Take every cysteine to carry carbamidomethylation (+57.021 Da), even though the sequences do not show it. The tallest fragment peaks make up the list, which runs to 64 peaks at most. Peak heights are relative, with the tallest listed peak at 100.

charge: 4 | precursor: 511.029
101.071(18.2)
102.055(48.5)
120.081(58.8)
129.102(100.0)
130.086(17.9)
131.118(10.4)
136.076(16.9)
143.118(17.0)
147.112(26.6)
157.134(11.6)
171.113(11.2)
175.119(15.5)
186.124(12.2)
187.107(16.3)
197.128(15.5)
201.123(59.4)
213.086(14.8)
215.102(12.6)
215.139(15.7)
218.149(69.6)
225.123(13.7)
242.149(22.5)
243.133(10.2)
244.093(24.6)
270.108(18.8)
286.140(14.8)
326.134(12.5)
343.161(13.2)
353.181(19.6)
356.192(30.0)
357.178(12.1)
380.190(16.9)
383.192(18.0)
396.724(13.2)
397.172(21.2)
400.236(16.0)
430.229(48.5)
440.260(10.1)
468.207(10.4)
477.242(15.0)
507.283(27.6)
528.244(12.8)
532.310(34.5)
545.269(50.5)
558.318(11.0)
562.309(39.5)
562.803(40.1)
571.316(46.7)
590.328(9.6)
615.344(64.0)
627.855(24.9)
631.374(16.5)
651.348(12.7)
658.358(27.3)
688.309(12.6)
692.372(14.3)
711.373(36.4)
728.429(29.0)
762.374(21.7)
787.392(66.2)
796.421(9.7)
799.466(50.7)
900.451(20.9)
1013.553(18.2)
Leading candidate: KFPN(deam)GLEIQDVAIGKPDAK
Estimated probability: 90%
Mods: deamidation on N4
Chemical formula: C92H149N23O29
Stretches of unproven order: K1-G5, D10-V11, P16-D17
Matched peaks: 101.071 is immonium Q, 102.055 is immonium E, 120.081 is immonium F, 129.102 is y1-H2O, 130.086 is y1-NH3, 143.118 is internal GL-CO, 147.112 is y1, 171.113 is internal GL, 186.124 is internal GK, 187.107 is internal DV-CO, 201.123 is y2-NH3, 213.086 is internal PN(deam), 215.102 is internal DV, 215.139 is internal LE-CO, 218.149 is y2, 225.123 is internal LE-H2O, 242.149 is internal IQ, 243.133 is internal LE, 244.093 is internal QD, 270.108 is internal PN(deam)G, 286.140 is internal N(deam)GL, 343.161 is internal QDV, 356.192 is b3-NH3, 357.178 is internal IQD, 383.192 is internal PN(deam)GL, 400.236 is y8 2+, 430.229 is y4, 507.283 is y10 2+, 528.244 is b5-NH3, 545.269 is b5, 558.318 is y5, 562.309 is y11-H2O 2+, 562.803 is y11-NH3 2+, 571.316 is y11 2+, 615.344 is y6, 627.855 is y12 2+, 658.358 is b6, 692.372 is y13 2+, 728.429 is y7, 787.392 is b7, 799.466 is y8, 1013.553 is y10

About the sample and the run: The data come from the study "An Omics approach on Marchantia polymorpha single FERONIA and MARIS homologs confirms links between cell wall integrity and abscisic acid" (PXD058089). Derived from Marchantia polymorpha. Experimental condition: run type: fraction series; material: thallus with rhizoids; pooled conditions: Tak-1, Tak-2, Mpfer-1, Mpmri-1; extract: strong cation exchange fractionation; fraction: SCX fraction 8. The enzyme used for digestion was trypsin. Spectra were acquired by HCD fragmentation; the instrument was Q Exactive Plus.